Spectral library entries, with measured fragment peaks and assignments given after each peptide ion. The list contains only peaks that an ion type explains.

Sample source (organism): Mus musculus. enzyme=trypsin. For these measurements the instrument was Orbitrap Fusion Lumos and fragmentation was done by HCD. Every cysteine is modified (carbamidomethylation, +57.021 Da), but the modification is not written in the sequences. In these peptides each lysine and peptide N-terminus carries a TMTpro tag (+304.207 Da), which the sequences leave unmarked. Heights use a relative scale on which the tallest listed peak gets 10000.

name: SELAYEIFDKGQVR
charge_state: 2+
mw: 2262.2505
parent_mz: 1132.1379
productMz: [891.572, 521.289, 705.409, 634.374, 305.215, 392.247, 1153.667, 175.119, 1266.752, 1123.621, 1006.598, 459.268, 1372.707, 606.378, 874.543, 112.087]
I: [10000, 3251, 2495, 2172, 1833, 1828, 1402, 1259, 1145, 916, 891, 887, 784, 779, 752, 460]
ann: ["y(5)", "b(2)", "b(4)", "b(3)", "tag ion", "b(1)", "y(7)", "y(1)", "y(8)", "precursor-NH3²⁺", "y(6)", "y(4)", "b(9)", "a(3)", "y(5)-NH3", "immonium R-NH3"]
Match confidence: 0.99

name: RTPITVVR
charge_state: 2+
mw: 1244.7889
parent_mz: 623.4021
productMz: [614.890, 175.119, 614.398, 785.491, 536.348, 684.442, 856.516, 972.624, 486.812, 461.317, 305.215, 944.624, 437.278]
I: [10000, 2498, 941, 788, 593, 586, 567, 504, 500, 462, 413, 347, 296]
ann: ["precursor-NH3²⁺", "y(1)", "precursor-H2O²⁺", "y(7)", "b(7)²⁺", "y(6)", "b(5)-NH3", "b(6)", "b(6)²⁺", "b(1)", "tag ion", "a(6)", "b(5)²⁺"]
Match confidence: 0.95

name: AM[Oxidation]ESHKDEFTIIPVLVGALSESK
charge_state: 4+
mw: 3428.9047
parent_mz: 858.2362
productMz: [676.363, 538.352, 1014.047, 638.670, 754.425, 451.321, 600.973, 957.502, 741.738, 667.397, 310.213, 197.128, 900.962, 891.952, 948.493, 305.215, 567.293, 169.133, 1168.651, 995.569, 120.081]
I: [10000, 5850, 5835, 5283, 5176, 4873, 4087, 3198, 2749, 2505, 2452, 2386, 2357, 2249, 2175, 1772, 1696, 1570, 1406, 1078, 952]
ann: ["b(12)³⁺", "y(2)", "b(12)²⁺", "b(11)³⁺", "y(4)", "y(1)", "b(10)³⁺", "b(11)²⁺", "b(14)³⁺", "y(3)", "internal IPV", "internal PV", "b(10)²⁺", "b(10)-H2O²⁺", "b(11)-H2O²⁺", "tag ion", "b(9)³⁺", "internal PV-CO", "b(15)²⁺", "y(7)", "immonium F"]
Match confidence: 0.99